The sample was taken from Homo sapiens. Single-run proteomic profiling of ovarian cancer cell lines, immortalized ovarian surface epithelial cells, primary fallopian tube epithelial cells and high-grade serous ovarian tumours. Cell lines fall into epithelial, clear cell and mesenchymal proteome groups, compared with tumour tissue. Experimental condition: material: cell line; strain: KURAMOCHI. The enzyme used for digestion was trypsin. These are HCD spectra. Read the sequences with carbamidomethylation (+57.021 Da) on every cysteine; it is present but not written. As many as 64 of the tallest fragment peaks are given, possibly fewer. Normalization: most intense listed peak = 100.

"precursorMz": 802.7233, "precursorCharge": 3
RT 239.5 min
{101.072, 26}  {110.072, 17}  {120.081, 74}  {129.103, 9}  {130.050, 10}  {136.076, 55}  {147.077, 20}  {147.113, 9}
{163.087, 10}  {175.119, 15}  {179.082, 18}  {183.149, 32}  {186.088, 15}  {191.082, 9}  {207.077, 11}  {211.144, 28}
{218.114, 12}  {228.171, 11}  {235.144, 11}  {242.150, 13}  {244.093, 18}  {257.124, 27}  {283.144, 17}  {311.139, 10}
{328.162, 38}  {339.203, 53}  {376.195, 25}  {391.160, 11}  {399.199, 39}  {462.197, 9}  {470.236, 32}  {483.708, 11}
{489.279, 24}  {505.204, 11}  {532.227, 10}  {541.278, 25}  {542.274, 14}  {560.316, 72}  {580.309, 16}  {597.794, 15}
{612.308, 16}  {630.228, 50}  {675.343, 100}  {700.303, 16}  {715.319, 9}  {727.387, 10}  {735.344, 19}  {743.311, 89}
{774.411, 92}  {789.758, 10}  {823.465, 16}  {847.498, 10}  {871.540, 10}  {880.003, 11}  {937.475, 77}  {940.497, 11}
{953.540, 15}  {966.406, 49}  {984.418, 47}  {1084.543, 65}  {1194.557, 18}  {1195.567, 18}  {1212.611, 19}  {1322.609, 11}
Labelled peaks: y1 +R = 175.119, y3 +NS = 376.195, y4 +I = 489.279, y5 +A = 560.316, y6 +D = 675.343, y7 +V = 774.411, y8 +Y = 937.475, y9 +F = 1084.543, y10 +Q = 1212.611, b1 +[+43.0058]-Y = 207.077, b5 = 630.228, b6 +I = 743.311, b9 +PGS = 984.418, b11 +PL = 1194.557, b12 +Q = 1322.609, b13²⁺ +F = 735.344, y10-NH3 = 1195.567, y10-H2O²⁺ = 597.794, b9-H2O = 966.406, b9-H2O²⁺ = 483.708, a1 = 179.082, a6 = 715.319, int IP-CO = 183.149, int IP = 211.144, int LQ = 242.150, int FY-CO = 283.144, int FY = 311.139, int PLQ = 339.203, int PGSPLQ = 580.309, imm. Q = 101.072, imm. H = 110.072, imm. F = 120.081, imm. Y = 136.076
Rank 1: [+43.0058]-YDGNHIPGSPLQFYVDAINSR 0.99
Chemical formula: C107H156N30O34
Mass error: +3.3 ppm
Explained intensity: 72%
Cleavages seen: 13 of 20
Protein match: Filamin-C (FLNC, Q14315)
Precursor neutral mass: 2405.148 Da
Stretches of unproven order: D2-H5, P7-S9, P10-L11, N19-S20